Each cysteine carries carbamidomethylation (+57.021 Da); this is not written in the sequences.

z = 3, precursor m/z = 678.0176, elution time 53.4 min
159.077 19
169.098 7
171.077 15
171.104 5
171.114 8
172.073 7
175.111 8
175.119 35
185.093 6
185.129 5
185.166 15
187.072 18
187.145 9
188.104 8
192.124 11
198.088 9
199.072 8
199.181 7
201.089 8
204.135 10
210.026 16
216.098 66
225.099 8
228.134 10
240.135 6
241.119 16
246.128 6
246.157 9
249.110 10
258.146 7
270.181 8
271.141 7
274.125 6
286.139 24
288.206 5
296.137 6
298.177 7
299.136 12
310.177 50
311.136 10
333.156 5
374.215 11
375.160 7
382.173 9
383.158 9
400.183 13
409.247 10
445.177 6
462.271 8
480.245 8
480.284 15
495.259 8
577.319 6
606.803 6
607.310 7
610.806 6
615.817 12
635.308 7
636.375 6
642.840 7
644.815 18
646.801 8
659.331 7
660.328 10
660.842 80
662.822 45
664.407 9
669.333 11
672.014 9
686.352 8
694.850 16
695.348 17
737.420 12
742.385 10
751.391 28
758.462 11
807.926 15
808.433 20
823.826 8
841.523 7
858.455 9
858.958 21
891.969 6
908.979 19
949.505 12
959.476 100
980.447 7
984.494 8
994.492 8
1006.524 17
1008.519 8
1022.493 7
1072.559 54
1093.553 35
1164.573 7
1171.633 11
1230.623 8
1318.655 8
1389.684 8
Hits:
1) TNTTILASHSGPDTGVAVYK (99%)
Mods: none; Molecular formula: C88H142N24O31; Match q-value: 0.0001; Species: Chlamydomonas reinhardtii; Precursor neutral mass: 2031.031 Da
Labelled peaks: 310.177 (y2); 409.247 (y3); 480.284 (y4); 636.375 (y6); 737.420 (y7); 949.505 (y9); 1006.524 (y10); 1093.553 (y11); 1230.623 (y12); 615.817 (y12++); 659.331 (y13++); 694.850 (y14++); 751.391 (y15++); 807.926 (y16++); 858.455 (y17++); 908.979 (y18++); 216.098 (b2); 462.271 (y4-H2O); 495.259 (y10-NH3++); 606.803 (y12-H2O++); 607.310 (y12-NH3++); 742.385 (y15-H2O++); 198.088 (b2-H2O); 199.072 (b2-NH3); 299.136 (b3-H2O); 400.183 (b4-H2O); 1008.519 (b10-H2O); 188.104 (a2); 672.014 (prec-H2O+++); 228.134 (GVA internal); 240.135 (TGV-H2O internal); 258.146 (TGV internal); 270.181 (VAV internal); 296.137 (ASH internal); 695.348 (y14++ iso1); 808.433 (y16++ iso1)

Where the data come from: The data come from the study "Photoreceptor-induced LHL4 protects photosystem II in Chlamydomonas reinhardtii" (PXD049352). Sample origin: Chlamydomonas reinhardtii. The study examines how the LHC-like protein LHL4, induced by UV-B and blue light photoreceptor signalling in Chlamydomonas reinhardtii, protects photosystem II under light stress. Crosslinking mass spectrometry was applied to LHL4-containing blue native gel bands from thylakoids to map its interaction with monomeric photosystem II core complexes. The proteins were cleaved with trypsin. Acquisition was done on Orbitrap Exploris 480.